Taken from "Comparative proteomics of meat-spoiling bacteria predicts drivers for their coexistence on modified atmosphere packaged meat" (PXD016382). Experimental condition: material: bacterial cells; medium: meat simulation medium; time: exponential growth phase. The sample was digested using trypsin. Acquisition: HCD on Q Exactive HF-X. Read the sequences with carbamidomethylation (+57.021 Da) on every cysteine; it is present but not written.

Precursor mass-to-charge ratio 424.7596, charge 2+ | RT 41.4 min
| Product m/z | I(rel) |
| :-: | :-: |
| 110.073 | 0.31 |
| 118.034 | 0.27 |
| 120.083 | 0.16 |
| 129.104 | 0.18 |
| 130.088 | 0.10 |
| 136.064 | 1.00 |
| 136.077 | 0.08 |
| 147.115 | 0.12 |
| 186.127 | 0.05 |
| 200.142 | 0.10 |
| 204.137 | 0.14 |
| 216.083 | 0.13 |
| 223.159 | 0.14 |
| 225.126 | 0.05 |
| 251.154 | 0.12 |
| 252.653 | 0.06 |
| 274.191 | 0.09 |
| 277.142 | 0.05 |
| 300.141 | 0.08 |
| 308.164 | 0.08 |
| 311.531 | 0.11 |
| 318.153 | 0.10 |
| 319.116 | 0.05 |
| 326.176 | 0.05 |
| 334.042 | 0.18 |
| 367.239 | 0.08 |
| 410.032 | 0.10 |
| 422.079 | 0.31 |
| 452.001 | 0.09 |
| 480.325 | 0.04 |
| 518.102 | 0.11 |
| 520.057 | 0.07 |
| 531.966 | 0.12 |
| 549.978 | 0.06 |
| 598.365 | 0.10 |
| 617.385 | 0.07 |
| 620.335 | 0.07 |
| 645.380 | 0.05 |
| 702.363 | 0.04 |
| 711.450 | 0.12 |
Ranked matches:
1. HLAD(-h2o)LLGK (prob. 0.85)
Mods: dehydration on D4 | Precursor mass error: +15.4 ppm | Intensity explained: 28% | Bonds covered: 4 of 7 | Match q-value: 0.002 | Observed mass: 847.505 Da | Residues the ladder does not order: A3-L6
Fragment assignments: 110.073 (Imm-H); 129.104 (y1-H2O); 130.088 (y1-NH3); 147.115 (y1); 186.127 (y2-H2O); 204.137 (y2); 223.159 (a2); 251.154 (b2); 598.365 (y6); 617.385 (a6); 645.380 (b6); 711.450 (y7)